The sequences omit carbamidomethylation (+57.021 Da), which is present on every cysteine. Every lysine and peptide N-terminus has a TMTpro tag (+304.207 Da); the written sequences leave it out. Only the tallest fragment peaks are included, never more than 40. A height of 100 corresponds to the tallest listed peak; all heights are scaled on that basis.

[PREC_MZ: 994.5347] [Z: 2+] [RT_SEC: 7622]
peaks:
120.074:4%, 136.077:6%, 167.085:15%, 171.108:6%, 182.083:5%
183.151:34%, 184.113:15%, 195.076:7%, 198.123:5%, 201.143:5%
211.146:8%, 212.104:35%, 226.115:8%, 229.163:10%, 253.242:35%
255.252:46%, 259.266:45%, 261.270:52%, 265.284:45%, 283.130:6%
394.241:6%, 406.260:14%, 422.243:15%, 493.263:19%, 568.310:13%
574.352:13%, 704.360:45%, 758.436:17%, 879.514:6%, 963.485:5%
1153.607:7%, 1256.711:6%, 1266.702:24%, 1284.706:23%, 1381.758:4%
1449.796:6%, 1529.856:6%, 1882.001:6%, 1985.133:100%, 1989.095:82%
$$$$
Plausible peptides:
1. TPAPSPQTSLPNPITY (almost certain, 99%)
Mods: only the fixed ones; Theoretical neutral mass: 1987.0587 Da; Precursor error: -1.9 ppm; Matched intensity: 23%; Bonds covered: 8 of 15; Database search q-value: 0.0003; From protein: NADH dehydrogenase [ubiquinone] 1 beta subcomplex subunit 10 (Ndufb10, G3HBP7); Location: 17-32; Order not fixed by the main ion series: P2-A3, P4-S5, P6-L10, P13-I14
Labelled peaks: 136.077 [Imm-Y], 182.083 [y1], 283.130 [y2], 406.260 [b1], 493.263 [y4], 574.352 [b3], 704.360 [y6], 758.436 [b5], 1153.607 [b9-H2O], 1256.711 [a10], 1266.702 [b10-H2O], 1284.706 [b10], 1381.758 [b11]

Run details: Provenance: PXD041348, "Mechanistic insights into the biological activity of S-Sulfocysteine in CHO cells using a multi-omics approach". The origin of the sample is Cricetulus griseus. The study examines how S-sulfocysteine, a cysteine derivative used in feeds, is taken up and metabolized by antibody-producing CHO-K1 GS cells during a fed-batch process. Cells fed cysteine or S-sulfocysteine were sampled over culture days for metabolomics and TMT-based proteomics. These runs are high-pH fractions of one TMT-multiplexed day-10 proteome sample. Recorded for this sample: run type: fraction series; strain: CHO-K1 GS; material: cells; extract: tryptic peptides, high pH reversed-phase fraction; fraction: fraction 3. enzyme=trypsin. Analysis was carried out on timsTOF Pro.